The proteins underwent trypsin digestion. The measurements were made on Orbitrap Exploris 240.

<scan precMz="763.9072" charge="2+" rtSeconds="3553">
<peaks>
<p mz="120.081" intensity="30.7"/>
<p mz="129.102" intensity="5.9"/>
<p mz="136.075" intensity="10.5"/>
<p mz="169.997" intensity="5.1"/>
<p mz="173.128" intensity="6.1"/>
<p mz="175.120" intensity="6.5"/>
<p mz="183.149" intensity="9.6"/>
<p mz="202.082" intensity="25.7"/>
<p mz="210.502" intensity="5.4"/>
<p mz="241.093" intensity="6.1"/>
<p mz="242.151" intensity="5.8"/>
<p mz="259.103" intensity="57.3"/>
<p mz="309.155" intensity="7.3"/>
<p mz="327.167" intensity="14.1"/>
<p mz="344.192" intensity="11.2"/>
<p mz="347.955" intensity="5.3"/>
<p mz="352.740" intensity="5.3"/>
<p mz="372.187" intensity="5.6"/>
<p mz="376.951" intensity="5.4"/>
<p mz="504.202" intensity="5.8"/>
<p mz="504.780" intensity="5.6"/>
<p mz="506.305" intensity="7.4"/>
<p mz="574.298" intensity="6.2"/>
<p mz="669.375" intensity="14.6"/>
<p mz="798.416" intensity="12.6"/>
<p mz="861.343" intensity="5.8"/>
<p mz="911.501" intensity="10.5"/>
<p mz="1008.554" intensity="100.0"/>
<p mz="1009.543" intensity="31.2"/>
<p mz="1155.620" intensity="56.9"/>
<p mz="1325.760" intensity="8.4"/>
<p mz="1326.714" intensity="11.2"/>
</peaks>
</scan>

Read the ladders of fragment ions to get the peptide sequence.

The uncharged mass of the precursor at m/z 763.9072 (2+) is 1525.800 Da.

y series from the C-terminal end, starting value H2O + H+ (19.018):
y1 175.120: +156.102 = R
y? 506.305: +331.185 = an unresolved gap
y? 669.375: +163.070 = Y
y? 798.416: +129.041 = E
y? 911.501: +113.085 = L/I
y? 1008.554: +97.053 = P
y? 1155.620: +147.066 = F
Remainder from the last y ion to MH+: 371.19 = an unresolved gap

Stepping through the b ions from the N-terminus, beginning from a proton (1.007):
b2 202.082: +201.075 = a gap consistent with N + S
b3 259.103: +57.021 = G
b4 372.187: +113.084 = L/I

Reading, N- to C-terminus: {201.075}GLFPLEY{331.185}R (unresolved stretches are given as masses). Any L could be I.

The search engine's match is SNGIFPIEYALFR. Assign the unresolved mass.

201.075: SN, 201.075 by calculation
331.185: ALF, 331.190 by calculation
Peptide mass: 1525.793 Da (calculated).

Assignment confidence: high, 99%
Peak labels: 175.120 -> y1, 506.305 -> y4, 669.375 -> y5, 798.416 -> y6, 911.501 -> y7, 1008.554 -> y8, 504.780 -> y8^2, 1155.620 -> y9, 202.082 -> b2, 259.103 -> b3, 372.187 -> b4, 241.093 -> b3-H2O, 344.192 -> a4, 120.081 -> F immonium, 136.075 -> Y immonium